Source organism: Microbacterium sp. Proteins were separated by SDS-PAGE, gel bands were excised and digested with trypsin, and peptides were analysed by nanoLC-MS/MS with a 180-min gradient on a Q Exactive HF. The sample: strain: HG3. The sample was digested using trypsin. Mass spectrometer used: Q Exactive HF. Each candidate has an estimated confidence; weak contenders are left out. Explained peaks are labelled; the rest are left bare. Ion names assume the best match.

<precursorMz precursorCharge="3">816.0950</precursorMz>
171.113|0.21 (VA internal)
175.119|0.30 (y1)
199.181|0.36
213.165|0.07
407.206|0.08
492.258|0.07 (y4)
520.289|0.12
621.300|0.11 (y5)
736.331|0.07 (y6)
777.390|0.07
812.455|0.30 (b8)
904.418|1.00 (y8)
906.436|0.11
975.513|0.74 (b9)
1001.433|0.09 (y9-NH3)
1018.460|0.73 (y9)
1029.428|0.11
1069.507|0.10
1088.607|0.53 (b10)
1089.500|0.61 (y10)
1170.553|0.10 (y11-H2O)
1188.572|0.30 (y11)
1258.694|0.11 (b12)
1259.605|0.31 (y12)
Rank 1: AEIKDALAYLVAVANPADEMSVR (75%) / AEIKDALAYLVAVANPADEM[+15.9949]AVR (20%)
Neutral mass: 2445.263 Da